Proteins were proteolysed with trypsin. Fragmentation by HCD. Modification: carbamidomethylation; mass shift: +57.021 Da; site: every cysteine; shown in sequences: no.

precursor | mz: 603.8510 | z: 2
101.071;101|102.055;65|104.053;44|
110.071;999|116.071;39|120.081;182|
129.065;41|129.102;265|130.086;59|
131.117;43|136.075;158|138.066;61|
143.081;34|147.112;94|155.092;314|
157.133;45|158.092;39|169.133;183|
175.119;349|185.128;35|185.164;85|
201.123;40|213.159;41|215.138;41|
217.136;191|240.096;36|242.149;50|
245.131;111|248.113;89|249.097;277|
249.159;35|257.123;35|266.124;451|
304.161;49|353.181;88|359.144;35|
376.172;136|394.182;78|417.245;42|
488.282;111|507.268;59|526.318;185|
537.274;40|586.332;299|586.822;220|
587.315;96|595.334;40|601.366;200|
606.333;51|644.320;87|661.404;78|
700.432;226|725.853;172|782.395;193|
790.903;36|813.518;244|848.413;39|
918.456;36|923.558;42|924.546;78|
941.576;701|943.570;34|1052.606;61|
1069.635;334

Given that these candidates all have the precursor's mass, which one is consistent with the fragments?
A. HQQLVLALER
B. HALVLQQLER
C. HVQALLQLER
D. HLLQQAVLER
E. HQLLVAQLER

A, namely HQQLVLALER.

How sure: 0.99
Fragment assignments: 175.119 y1; 304.161 y2; 417.245 y3; 488.282 y4; 601.366 y5; 700.432 y6; 813.518 y7; 941.576 y8; 1069.635 y9; 266.124 b2; 394.182 b3; 507.268 b4; 606.333 b5; 158.092 y1-17; 923.558 y8-18; 924.546 y8-17; 1052.606 y9-17; 526.318 y9-18(2+); 248.113 b2-18; 249.097 b2-17; 376.172 b3-18; 595.334 p-17(2+); 157.133 int(LA-28); 185.128 int(LA); 185.164 int(LV-28); 213.159 int(LV); 242.149 int(QL); 257.123 int(QQ); 101.071 imm(Q); 102.055 imm(E); 110.071 imm(H)